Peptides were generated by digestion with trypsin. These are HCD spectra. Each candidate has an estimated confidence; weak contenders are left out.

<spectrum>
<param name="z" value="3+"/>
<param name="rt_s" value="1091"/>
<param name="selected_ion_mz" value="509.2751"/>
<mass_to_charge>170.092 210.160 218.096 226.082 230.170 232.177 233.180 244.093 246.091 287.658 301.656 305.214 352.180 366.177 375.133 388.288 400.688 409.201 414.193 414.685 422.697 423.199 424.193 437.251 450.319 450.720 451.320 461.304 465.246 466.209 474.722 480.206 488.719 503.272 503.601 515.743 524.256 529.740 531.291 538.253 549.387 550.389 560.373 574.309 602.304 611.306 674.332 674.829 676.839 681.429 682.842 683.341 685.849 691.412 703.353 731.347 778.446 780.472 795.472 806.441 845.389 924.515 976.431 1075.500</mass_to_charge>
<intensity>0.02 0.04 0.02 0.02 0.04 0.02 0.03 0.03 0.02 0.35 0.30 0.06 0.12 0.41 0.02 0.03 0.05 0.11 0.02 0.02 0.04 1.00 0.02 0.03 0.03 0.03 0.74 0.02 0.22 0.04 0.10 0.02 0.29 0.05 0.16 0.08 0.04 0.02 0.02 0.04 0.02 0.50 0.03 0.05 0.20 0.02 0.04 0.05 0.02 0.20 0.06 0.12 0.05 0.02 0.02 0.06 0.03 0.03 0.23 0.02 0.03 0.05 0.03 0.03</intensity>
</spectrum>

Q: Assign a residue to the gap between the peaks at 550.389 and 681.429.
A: Gap: 131.040 | Match: methionine (M) | Residue mass: 131.040

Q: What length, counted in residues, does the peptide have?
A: 7 residues long.

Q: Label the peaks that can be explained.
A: int NM-CO at 218.10, int EN-H2O at 226.08, int EN at 244.09, int NM at 246.09, b2^2+ at 301.66, tag ion at 305.21, b3^2+ at 366.18, int ENM at 375.13, b4-H2O^2+ at 414.19, b4-NH3^2+ at 414.69, b4^2+ at 423.20, a1 at 437.25, y1 at 451.32, b1 at 465.25, b5-NH3^2+ at 480.21, b5^2+ at 488.72, precursor-H2O^3+ at 503.27, precursor-NH3^3+ at 503.60, b6-NH3^2+ at 529.74, y6^2+ at 531.29, b6^2+ at 538.25, y2 at 550.39, a2 at 574.31, b2 at 602.30, y3 at 681.43, a3 at 703.35, b3 at 731.35, y4-NH3 at 778.45, y4 at 795.47, b4 at 845.39, y5 at 924.52, b5 at 976.43, b6 at 1075.50

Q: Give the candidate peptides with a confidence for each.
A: [TMTpro]-C[Carbamidomethyl]HENMVK[TMTpro]
Confidence: 99%

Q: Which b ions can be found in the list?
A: b1, b2, b3, b4, b5 and b6.